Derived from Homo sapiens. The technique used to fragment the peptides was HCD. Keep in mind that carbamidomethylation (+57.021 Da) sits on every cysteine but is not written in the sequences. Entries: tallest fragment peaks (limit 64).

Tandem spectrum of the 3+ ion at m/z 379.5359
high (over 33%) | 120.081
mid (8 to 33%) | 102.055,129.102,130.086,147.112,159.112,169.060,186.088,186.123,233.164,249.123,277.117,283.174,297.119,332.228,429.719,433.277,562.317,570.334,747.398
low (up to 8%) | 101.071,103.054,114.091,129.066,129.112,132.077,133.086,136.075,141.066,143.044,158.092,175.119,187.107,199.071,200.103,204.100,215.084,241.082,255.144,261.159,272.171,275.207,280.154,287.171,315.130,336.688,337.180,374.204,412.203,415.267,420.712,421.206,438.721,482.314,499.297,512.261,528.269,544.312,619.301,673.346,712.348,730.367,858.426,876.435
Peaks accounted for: 101.071: Imm-Q | 102.055: Imm-E | 120.081: Imm-F | 129.102: y_1-H2O+ | 130.086: y_1-NH3+ | 147.112: y_1+ | 158.092: internal GQ-CO | 186.088: internal GQ | 186.123: internal GK | 233.164: a_2+ | 249.123: internal FE-CO | 261.159: b_2+ | 275.207: y_2+ | 277.117: internal FE | 287.171: internal TGK | 297.119: internal EGQ-H2O | 315.130: internal EGQ | 332.228: y_3+ | 336.688: y_6-H2O++ | 337.180: y_6-NH3++ | 374.204: y_7++ | 415.267: y_4-H2O+ | 429.719: y_8-H2O++ | 433.277: y_4+ | 438.721: y_8++ | 512.261: y_9++ | 544.312: y_5-H2O+ | 562.317: y_5+ | 673.346: y_6-NH3+ | 730.367: y_7-NH3+ | 747.398: y_7+ | 858.426: y_8-H2O+ | 876.435: y_8+
Shortlist:
1) LFEGQETGKK - 99%
Modifications: none
Monoisotopic mass: 1135.5873 Da
Explained intensity: 76%
Protein match: Glycine--tRNA ligase (GARS1, P41250)
Position in protein: 725-734